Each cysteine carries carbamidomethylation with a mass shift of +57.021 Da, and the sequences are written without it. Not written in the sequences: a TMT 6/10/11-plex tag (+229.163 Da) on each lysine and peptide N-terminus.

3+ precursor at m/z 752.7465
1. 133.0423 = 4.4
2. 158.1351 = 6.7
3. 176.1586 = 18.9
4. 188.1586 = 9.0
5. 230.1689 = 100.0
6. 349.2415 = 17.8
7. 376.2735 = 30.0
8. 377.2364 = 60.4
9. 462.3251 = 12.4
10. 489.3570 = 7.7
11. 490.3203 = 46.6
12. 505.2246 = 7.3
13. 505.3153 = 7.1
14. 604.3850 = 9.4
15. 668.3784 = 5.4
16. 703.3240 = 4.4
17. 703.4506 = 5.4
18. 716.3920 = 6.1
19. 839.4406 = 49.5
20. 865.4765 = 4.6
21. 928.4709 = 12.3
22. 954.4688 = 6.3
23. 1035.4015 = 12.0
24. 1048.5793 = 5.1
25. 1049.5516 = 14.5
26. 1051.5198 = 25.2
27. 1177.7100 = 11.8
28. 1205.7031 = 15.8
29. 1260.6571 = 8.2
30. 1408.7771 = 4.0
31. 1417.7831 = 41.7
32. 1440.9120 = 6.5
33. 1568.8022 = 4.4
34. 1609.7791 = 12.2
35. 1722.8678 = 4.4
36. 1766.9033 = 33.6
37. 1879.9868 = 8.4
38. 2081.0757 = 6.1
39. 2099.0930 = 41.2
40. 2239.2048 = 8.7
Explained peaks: y1+ +K = 376.2735 | y2+ +E = 505.3153 | y3+ +Y = 668.3784 | y5+ +GN = 839.4406 | y6+ +D = 954.4688 | y7+ +P = 1051.5198 | y8+ +K = 1408.7771 | y9+ +C = 1568.8022 | y11+ +PT = 1766.9033 | y12+ +L = 1879.9868 | b1+ +F = 377.2364 | b2+ +L = 490.3203 | b6+ = 1205.7031 | b8+ +PD = 1417.7831 | a1+ = 349.2415 | a2+ = 462.3251 | a6+ = 1177.7100 | int. PTCK = 716.3920 | int. PTCKPD = 928.4709 | imm(C(cam)) = 133.0423 | tag ion = 230.1689
Sequence: FLPTCKPDGNYEK - high
Elemental formula: C94[13C]12H165N20[15N]3O28S; Precursor error: -2.3 ppm; Protein match: Thyroglobulin type-1 domain-containing protein (NEMVEDRAFT_v1g113598, A7SCV6); Protein's organism: Nematostella vectensis; Order not shown by the fragments: P3-T4, G9-N10

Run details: organism=Nematostella vectensis. Sample details: material: decellularized mesoglea (extracellular matrix). Proteolytic enzyme: trypsin. The mass spectrometer used for acquisition was Q Exactive.